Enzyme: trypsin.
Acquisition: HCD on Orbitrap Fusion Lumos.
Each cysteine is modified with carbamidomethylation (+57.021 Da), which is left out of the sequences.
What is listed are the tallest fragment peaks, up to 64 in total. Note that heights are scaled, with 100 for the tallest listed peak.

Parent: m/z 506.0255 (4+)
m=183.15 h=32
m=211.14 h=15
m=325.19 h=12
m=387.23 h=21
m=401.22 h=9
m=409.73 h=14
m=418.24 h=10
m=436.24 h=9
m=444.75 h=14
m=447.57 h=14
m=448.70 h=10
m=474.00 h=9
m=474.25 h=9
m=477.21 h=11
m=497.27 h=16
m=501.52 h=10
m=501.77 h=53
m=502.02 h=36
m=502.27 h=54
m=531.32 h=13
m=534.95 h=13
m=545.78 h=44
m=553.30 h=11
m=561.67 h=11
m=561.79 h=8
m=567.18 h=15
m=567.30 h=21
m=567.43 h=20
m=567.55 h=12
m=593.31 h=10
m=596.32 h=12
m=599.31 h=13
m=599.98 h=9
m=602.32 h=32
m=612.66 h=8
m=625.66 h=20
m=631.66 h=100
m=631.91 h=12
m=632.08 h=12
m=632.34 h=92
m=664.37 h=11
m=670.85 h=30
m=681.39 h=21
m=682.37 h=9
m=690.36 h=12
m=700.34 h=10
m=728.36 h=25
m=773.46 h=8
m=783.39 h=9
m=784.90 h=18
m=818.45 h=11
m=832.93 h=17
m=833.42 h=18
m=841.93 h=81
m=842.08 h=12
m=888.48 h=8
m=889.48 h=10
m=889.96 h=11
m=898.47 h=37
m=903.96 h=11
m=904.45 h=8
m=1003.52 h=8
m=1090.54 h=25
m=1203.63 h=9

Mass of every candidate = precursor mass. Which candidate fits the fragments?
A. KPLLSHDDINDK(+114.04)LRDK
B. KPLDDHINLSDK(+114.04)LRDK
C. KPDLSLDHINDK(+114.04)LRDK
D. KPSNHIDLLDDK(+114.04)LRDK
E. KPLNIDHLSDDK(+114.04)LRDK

E fits best. b and y ions matched in the spectrum: 13 for A, 12 for B, 12 for C, 13 for D and 25 for E.

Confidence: 0.99
Assignments: int(PL-CO) (183.15); int(PL) (211.14); int(PLN) (325.19); y5²⁺ (387.23); y3-NH3 (401.22); b7²⁺ (409.73); y3 (418.24); y6-NH3²⁺ (436.24); y6²⁺ (444.75); y10³⁺ (447.57); y15⁴⁺ (474.00); y15⁴⁺ iso1 (474.25); precursor-H2O⁴⁺ (501.52); precursor-NH3⁴⁺ (501.77); precursor-NH3⁴⁺ iso1 (502.02); y7²⁺ (502.27); y4 (531.32); y8²⁺ (545.78); int(PLNID) (553.30); b10²⁺ (567.30); y9-H2O²⁺ (593.31); y14³⁺ (599.31); y9²⁺ (602.32); b15³⁺ (625.66); y15³⁺ (631.66); b6-NH3 (664.37); y10²⁺ (670.85); b6 (681.39); int(PLNIDH) (690.36); y11²⁺ (728.36); y5 (773.46); y12²⁺ (784.90); b7 (818.45); y13-H2O²⁺ (832.93); y13-NH3²⁺ (833.42); y13²⁺ (841.93); y6 (888.48); y14-NH3²⁺ (889.96); y14²⁺ (898.47); y7 (1003.52); y8 (1090.54); y9 (1203.63)